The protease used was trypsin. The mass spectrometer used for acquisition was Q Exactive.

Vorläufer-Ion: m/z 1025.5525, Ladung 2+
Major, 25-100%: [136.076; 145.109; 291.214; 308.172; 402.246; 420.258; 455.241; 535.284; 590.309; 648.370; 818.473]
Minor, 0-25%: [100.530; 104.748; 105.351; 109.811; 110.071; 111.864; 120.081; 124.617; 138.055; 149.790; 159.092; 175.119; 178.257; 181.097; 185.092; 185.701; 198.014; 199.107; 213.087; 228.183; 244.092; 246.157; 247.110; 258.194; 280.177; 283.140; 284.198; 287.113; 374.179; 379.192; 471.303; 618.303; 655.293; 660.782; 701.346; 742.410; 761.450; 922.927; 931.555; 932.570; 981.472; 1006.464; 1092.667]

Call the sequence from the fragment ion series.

At charge 2+, a precursor m/z of 1025.5525 gives a neutral mass of 2049.090 Da.

From a start of water plus a proton (19.018), the y ions read from the C-terminal end:
y1 291.214: +272.196 = K(+144.10)
y2 420.258: +129.044 = E
y3 535.284: +115.026 = D
y4 648.370: +113.086 = L/I
y5 761.450: +113.080 = L/I
y6 818.473: +57.023 = G
y7 931.555: +113.082 = L/I
Step from the last y ion to MH+: 1118.54 = an unread stretch

b-ion ladder, read starting at the N-terminus, from a single proton (1.007):
b1 308.172: +307.165 = Y with the terminal +144.10
b2 455.241: +147.069 = F
b3 618.303: +163.062 = Y
b ion 1006.464: +388.161 = an unread stretch

Given the precursor mass, the b ion at 1006.464 and the y ion at 931.555 break bonds that are 113.09 apart: L/I

Result: (itraq4)-YFY[388.161]LLGLLDEK(itraq4), incomplete where a mass is shown. Read L as L or I.

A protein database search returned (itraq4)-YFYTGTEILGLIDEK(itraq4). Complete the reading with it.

TGTE accounts for the 388.161 gap (calc. 388.159).
Calculated mass 2049.091 Da; observed 2049.090 Da.

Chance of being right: 99%
Peak assignments: Imm-F 120.081, Imm-Y 136.076, tag ion 145.109, a1 280.177, internal-ILG 284.198, y1 291.214, b1 308.172, y2-H2O 402.246, y2 420.258, b2 455.241, y3 535.284, a3 590.309, b3 618.303, y4 648.370, b4-H2O 701.346, y5 761.450, y6 818.473, y7 931.555, b7 1006.464